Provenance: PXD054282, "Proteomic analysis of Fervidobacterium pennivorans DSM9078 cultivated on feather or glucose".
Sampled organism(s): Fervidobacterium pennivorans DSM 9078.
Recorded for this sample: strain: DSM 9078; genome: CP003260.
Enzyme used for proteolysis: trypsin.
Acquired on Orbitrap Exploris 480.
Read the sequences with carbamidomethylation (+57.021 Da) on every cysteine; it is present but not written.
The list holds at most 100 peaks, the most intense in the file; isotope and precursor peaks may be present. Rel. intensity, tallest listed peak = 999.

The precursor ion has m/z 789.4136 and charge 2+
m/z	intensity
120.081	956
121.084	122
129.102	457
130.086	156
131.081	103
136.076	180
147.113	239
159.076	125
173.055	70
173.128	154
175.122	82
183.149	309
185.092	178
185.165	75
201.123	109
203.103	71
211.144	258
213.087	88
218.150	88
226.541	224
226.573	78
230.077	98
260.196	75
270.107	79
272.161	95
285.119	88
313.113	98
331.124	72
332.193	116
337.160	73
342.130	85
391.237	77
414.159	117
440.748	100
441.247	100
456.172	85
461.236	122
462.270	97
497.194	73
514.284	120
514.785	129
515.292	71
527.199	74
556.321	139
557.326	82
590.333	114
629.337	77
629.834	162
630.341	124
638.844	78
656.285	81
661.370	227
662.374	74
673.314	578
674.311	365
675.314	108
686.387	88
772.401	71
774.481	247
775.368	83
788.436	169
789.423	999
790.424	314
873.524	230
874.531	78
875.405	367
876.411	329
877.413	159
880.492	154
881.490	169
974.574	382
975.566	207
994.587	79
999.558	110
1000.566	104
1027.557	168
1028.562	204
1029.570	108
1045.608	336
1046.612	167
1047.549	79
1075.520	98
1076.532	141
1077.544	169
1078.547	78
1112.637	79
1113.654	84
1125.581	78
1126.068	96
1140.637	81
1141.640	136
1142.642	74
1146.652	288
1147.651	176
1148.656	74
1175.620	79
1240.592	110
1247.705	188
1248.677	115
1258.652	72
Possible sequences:
* GDGTTTATVLAQAMIK (99%)
Modifications: none; Formula: C66H116N18O24S; Theoretical neutral mass: 1576.8131 Da; Bonds covered: 13 of 15; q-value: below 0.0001; Protein: Chaperonin GroEL (groEL, H9U9J6); Residues: 85-100; Organism: Fervidobacterium pennivorans; Neutral mass: 1576.813 Da; Cleavage: one end was not made by the enzyme
Ion assignments:
- y1-H2O, 129.102
- y9, 974.574
- y10, 1045.608
- y11, 1146.652
- y1, 147.113
- y8, 873.524
- y6, 661.370
- y12, 1247.705
- y11 isotope, 1147.651
- y10 isotope, 1046.612
- y1-NH3, 130.086
- b5-H2O, 414.159
- y5, 590.333
- b4-H2O, 313.113
- b3, 230.077
- y4, 462.270
- internal ATV, 272.161
- y8 isotope, 874.531
- y3, 391.237
- y2, 260.196
- y6 isotope, 662.374
- y11 2nd isotope, 1148.656
- b4, 331.124
- b2, 173.055